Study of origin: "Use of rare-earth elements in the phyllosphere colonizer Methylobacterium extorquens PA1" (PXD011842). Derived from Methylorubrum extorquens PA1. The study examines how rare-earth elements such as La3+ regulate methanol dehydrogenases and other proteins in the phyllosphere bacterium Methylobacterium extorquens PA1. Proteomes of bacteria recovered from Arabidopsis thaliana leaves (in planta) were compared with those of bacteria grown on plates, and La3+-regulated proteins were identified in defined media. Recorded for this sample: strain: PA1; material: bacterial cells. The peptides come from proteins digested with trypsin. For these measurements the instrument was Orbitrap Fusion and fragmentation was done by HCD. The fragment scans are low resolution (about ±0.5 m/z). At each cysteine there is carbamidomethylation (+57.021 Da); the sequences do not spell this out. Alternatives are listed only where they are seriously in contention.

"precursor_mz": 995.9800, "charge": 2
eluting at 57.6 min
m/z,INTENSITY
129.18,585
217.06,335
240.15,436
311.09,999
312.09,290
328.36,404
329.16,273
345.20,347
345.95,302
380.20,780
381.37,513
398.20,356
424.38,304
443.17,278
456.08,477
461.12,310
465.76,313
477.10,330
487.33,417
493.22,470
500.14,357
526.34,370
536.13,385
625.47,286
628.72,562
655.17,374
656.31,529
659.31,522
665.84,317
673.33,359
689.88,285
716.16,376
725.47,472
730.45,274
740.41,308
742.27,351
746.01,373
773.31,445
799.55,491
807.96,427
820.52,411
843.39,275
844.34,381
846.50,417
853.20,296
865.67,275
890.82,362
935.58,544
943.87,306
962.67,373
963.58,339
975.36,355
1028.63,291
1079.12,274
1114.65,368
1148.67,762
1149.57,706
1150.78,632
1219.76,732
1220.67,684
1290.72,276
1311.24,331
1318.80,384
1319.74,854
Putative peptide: EQACLAVAGEYGPEGNVVK
Probability: 0.90
PTMs: only the fixed ones
Formula: C85H135N23O30S
Calculated monoisotopic mass: 1989.9466 Da
Precursor mass error: -0.6 ppm
Explained intensity: 23%
Annotation:
345.20  y3
742.27  y7
799.55  y8
962.67  y9
1148.67  y11
1219.76  y12
1318.80  y13
673.33  b6
843.39  b8
129.18  y1-H2O
240.15  b2-H2O
656.31  b6-NH3
1220.67  y12 M+1